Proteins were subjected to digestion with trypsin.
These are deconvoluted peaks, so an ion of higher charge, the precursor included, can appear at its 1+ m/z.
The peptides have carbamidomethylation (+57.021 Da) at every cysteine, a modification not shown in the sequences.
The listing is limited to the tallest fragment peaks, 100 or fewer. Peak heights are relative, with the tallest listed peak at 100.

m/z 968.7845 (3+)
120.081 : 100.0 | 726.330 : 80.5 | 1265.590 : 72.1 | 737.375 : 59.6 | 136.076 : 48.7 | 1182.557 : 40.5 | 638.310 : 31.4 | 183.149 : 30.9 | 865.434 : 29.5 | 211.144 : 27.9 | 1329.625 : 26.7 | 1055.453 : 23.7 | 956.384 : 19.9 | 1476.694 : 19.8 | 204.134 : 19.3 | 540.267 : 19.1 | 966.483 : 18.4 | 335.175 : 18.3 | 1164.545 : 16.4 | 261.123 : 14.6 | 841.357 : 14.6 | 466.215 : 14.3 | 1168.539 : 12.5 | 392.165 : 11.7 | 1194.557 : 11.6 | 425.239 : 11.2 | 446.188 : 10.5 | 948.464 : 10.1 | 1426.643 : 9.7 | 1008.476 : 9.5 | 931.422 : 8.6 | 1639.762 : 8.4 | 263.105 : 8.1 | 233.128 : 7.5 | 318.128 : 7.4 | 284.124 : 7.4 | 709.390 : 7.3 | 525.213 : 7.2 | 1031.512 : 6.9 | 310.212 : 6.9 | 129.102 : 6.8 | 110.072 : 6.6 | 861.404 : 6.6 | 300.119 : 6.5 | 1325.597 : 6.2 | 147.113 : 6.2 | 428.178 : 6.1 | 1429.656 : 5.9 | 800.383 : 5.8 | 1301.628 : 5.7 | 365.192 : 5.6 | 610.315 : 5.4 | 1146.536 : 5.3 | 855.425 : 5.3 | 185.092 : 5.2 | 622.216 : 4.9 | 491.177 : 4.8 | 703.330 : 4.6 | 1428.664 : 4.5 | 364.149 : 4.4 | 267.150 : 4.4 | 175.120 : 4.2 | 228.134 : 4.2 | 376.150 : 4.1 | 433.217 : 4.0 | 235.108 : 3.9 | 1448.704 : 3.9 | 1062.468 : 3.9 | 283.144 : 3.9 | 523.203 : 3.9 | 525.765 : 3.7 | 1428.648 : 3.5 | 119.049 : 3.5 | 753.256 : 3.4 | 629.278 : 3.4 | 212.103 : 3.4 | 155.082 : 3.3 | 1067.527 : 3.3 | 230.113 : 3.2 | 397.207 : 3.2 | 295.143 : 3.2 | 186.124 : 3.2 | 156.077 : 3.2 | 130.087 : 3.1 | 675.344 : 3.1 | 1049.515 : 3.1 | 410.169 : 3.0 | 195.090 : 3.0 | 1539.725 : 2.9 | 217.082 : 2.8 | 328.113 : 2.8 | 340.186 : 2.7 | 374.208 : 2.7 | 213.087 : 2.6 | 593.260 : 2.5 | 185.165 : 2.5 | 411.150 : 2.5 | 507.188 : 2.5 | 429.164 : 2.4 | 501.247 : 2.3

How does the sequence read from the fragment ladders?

In neutral form, the 3+ precursor at m/z 968.7845 has a mass of 2903.332 Da.

Reading from the C-terminal end, the y series starts at water plus a proton (19.018):
y1 147.113: +128.095 = K
y2 204.134: +57.021 = G
y3 335.175: +131.041 = M
y4 466.215: +131.040 = M
y5 629.278: +163.063 = Y
y6 726.330: +97.052 = P
y7 841.357: +115.027 = D
y8 956.384: +115.027 = D
y9 1055.453: +99.069 = V
y10 1168.539: +113.086 = L/I
y11 1265.590: +97.051 = P
y12 1428.648: +163.058 = Y
Subtracting the last y ion from MH+: 1475.69 = unidentified residues

Series: b; read from: N-terminus; start: a proton (1.007):
b2 195.090: +194.083 = a gap (could be G + H, in either order)
b4 365.192: +170.102 = a gap (could be A + V, or G + L/I, in either order)
b6 638.310: +273.118 = a gap (could be C(+57.02) + L/I, or S + W, in either order)
b7 737.375: +99.065 = V
b8 865.434: +128.059 = Q
b9 966.483: +101.049 = T
b10 1067.527: +101.044 = T
b11 1182.557: +115.030 = D
b12 1329.625: +147.068 = F
b13 1476.694: +147.069 = F
b14 1639.762: +163.068 = Y

These steps get as far as [194.083 Da][170.102 Da][273.118 Da]VQTTDFFYPLVDDPYMMGK, leaving the gaps open. L = Leu or Ile.

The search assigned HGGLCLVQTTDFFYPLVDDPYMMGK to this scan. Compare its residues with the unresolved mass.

HG weighs 194.080, for the gap of 194.083.
GL weighs 170.106, for the gap of 170.102.
C[+57.0215]L weighs 273.115, for the gap of 273.118.
Peptide mass: 2903.333 Da (calculated).

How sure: almost certain
Annotation: 110.072 (H immonium), 120.081 (F immonium), 129.102 (y1-H2O), 130.087 (y1-NH3), 136.076 (Y immonium), 147.113 (y1), 183.149 (internal-PL-CO), 185.092 (internal-DP-CO), 186.124 (y2-H2O), 195.090 (b2), 204.134 (y2), 211.144 (internal-PL), 212.103 (internal-QT-H2O), 213.087 (internal-DP), 217.082 (internal-TD), 228.134 (internal-VQ), 230.113 (internal-QT), 233.128 (internal-YP-CO), 235.108 (internal-DF-CO), 261.123 (internal-YP), 263.105 (internal-DF), 267.150 (internal-FF-CO), 295.143 (internal-FF), 300.119 (internal-TTD-H2O), 310.212 (internal-PLV), 318.128 (internal-TTD), 328.113 (internal-DDP), 335.175 (y3), 364.149 (internal-TDF), 365.192 (b4), 374.208 (internal-YPL), 376.150 (internal-DPY), 392.165 (internal-PYM), 410.169 (internal-DFF), 425.239 (internal-PLVD), 433.217 (b8 2+), 446.188 (internal-QTTD), 466.215 (y4), 491.177 (internal-DDPY), 501.247 (internal-CLVQ), 507.188 (internal-DPYM), 523.203 (internal-PYMM), 540.267 (internal-PLVDD), 610.315 (a6), 629.278 (y5), 638.310 (b6), 726.330 (y6), 737.375 (b7), 841.357 (y7), 865.434 (b8), 948.464 (b9-H2O), 956.384 (y8), 966.483 (b9), 1049.515 (b10-H2O), 1055.453 (y9), 1067.527 (b10), 1164.545 (b11-H2O), 1168.539 (y10), 1182.557 (b11), 1265.590 (y11), 1301.628 (a12), 1329.625 (b12), 1428.648 (y12), 1429.656 (y12 isotope), 1448.704 (a13), 1476.694 (b13), 1639.762 (b14)